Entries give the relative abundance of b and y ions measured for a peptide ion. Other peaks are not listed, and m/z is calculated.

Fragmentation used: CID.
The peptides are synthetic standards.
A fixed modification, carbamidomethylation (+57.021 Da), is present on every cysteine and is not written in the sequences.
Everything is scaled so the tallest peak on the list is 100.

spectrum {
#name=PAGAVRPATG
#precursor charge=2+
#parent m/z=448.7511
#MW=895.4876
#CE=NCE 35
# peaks
MZ 169.097 INT 26 <b2>
MZ 177.087 INT 1 <y2>
MZ 226.119 INT 13 <b3>
MZ 297.156 INT 22 <b4>
MZ 325.193 INT 1 <b7++>
MZ 345.177 INT 10 <y4>
MZ 360.711 INT 5 <b8++>
MZ 396.224 INT 16 <b5>
MZ 400.225 INT 2 <y9++>
MZ 411.235 INT 19 <b9++>
MZ 501.278 INT 23 <y5>
MZ 552.325 INT 15 <b6>
MZ 600.346 INT 39 <y6>
MZ 671.383 INT 7 <y7>
MZ 720.415 INT 3 <b8>
MZ 728.405 INT 100 <y8>
MZ 799.442 INT 25 <y9>
}

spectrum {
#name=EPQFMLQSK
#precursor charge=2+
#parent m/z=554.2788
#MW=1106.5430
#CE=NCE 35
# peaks
MZ 234.145 INT 25 <y2>
MZ 362.203 INT 66 <y3>
MZ 441.231 INT 36 <y7++>
MZ 475.287 INT 100 <y4>
MZ 489.758 INT 3 <y8++>
MZ 606.328 INT 51 <y5>
MZ 633.270 INT 1 <b5>
MZ 753.396 INT 39 <y6>
MZ 881.455 INT 4 <y7>
}